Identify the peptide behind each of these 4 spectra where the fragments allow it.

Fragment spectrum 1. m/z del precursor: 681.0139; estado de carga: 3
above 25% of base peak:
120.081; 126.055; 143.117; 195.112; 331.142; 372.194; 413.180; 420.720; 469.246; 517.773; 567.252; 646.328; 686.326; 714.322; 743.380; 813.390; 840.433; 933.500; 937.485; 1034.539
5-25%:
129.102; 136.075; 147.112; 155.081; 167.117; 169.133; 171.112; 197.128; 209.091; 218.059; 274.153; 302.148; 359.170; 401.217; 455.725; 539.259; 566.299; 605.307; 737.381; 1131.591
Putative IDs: none found

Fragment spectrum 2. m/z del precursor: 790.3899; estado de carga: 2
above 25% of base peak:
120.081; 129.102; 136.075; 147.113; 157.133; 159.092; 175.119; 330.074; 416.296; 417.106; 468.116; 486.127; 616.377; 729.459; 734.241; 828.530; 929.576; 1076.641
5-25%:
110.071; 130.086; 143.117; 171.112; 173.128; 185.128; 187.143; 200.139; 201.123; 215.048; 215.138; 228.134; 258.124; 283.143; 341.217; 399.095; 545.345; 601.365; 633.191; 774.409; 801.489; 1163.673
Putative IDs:
- C[Pyro-carbamidomethyl]ADSSFTVLAELRK [leaning]
Assignments:
147.113	y1
416.296	y3
545.345	y4
616.377	y5
729.459	y6
828.530	y7
929.576	y8
1076.641	y9
1163.673	y10
215.048	b2
330.074	b3
417.106	b4
129.102	y1-H2O
130.086	y1-NH3
399.095	b4-H2O
486.127	b5-H2O
633.191	b6-H2O
734.241	b7-H2O
157.133	int LA-CO
173.128	int TV-CO
185.128	int LA
201.123	int TV
120.081	imm(F)

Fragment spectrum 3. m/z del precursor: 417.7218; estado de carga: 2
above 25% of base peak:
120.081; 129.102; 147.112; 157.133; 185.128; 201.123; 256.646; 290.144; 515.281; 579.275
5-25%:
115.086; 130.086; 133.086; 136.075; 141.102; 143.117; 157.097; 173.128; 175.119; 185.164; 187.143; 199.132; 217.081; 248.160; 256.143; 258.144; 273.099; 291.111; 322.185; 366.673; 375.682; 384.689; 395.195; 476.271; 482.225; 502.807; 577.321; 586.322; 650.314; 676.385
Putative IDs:
- ALAPSTM[Oxidation]K [confident]
Error: -3.2 ppm | Residues whose order the peaks leave open: A1-L2, T6-M7
Assignments:
147.112	y1
395.195	y3
482.225	y4
579.275	y5
290.144	y5++
650.314	y6
185.128	b2
129.102	y1-H2O
130.086	y1-NH3
515.281	y5-CH4SO
258.144	y5-CH4SO++
586.322	y6-CH4SO
157.133	a2

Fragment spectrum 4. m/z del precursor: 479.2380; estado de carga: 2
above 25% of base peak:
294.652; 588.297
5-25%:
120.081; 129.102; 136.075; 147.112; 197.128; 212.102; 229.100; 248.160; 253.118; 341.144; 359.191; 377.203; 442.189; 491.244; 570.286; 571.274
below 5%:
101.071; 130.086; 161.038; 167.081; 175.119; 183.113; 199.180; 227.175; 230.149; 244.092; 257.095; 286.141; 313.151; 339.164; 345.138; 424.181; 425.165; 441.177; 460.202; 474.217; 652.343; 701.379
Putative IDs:
- C[Pyro-carbamidomethyl]IIPNETK [doubtful]
- C[Pyro-carbamidomethyl]LIPNETK [doubtful]
Assignments, assuming the first:
147.112	y1
248.160	y2
377.203	y3
491.244	y4
588.297	y5
294.652	y5++
701.379	y6
257.095	b2
129.102	y1-H2O
130.086	y1-NH3
230.149	y2-H2O
359.191	y3-H2O
474.217	y4-NH3
570.286	y5-H2O
571.274	y5-NH3
286.141	y5-NH3++
229.100	a2
199.180	int II-CO
212.102	int PN
227.175	int II
244.092	int NE
341.144	int PNE
345.138	int NET
442.189	int PNET

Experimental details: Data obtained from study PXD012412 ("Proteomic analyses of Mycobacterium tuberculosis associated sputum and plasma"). Organisms in this study: Mycobacterium tuberculosis and Homo sapiens. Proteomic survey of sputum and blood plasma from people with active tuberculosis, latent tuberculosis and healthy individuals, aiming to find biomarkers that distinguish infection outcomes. The peptides come from proteins digested with trypsin. MS/MS on Q Exactive, fragmentation by HCD.